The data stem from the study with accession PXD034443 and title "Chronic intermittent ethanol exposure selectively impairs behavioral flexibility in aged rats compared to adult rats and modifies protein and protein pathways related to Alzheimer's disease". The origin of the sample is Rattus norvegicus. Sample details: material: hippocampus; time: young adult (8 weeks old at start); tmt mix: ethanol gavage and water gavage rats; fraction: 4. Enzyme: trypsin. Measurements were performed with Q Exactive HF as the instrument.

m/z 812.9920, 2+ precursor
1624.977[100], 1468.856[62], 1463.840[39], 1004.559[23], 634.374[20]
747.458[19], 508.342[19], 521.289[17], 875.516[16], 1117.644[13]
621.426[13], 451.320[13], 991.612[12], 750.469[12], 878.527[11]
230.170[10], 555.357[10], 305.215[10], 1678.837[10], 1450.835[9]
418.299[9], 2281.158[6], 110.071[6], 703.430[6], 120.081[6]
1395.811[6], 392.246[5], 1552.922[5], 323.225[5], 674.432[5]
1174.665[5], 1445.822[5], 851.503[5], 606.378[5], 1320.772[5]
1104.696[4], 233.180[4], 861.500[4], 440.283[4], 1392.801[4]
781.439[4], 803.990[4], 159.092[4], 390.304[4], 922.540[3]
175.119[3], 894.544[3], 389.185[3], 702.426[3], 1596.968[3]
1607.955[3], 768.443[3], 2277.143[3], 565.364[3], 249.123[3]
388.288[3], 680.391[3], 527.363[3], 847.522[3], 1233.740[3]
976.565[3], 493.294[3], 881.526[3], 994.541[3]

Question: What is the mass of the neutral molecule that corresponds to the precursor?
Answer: That works out to 1623.969 Da: (m/z − 1.00728) × 2.

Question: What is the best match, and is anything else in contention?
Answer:
- (+304.21)-SEILQELGK(+304.21) [99%]

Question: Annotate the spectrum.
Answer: 305.215 intact tag, 392.246 b1+, 451.320 y1+, 493.294 a2+, 508.342 y2+, 521.289 b2+, 606.378 a3+, 621.426 y3+, 634.374 b3+, 747.458 b4+, 750.469 y4+, 803.990 parent-H2O++, 847.522 a5+, 861.500 y5-NH3+, 875.516 b5+, 878.527 y5+, 976.565 a6+, 991.612 y6+, 1004.559 b6+, 1104.696 y7+, 1117.644 b7+, 1174.665 b8+, 1233.740 y8+, 1624.977 parent+

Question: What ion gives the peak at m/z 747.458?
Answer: The ion observed at m/z 747.458 is b4+. It represents the first 4 residues (SEIL), charge 1+.

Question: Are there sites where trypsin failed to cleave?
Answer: None were missed.